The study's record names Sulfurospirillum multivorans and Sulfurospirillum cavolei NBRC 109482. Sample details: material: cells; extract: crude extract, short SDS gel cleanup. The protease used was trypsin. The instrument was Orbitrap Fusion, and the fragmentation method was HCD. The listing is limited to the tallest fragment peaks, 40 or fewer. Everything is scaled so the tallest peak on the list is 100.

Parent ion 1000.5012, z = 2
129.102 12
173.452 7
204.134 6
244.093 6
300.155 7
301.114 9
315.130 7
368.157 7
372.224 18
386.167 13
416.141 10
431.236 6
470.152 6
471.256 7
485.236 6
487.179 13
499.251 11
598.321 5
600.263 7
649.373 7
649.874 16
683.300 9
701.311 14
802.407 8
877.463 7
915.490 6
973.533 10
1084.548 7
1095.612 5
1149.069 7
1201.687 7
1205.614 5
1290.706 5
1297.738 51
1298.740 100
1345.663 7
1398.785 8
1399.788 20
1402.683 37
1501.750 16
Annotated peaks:
431.24 y4
802.41 y7 +EEI
915.49 y8 +I
1345.66 y12
1402.68 y13 +G
1501.75 y14 +V
386.17 b5
499.25 b6 +I
598.32 b7 +V
368.16 b5-H2O
471.26 a6
244.09 internal GAD
300.16 internal ADI
315.13 internal AGAD
Call: AAGADIVGSDDLIEEIQAGR (90%)
Modifications: none
Elemental formula: C83H138N24O33
Calculated mass: 1998.9858 Da
Precursor error: +1.0 ppm
Explained intensity: 28%
Bond coverage: 7 of 19
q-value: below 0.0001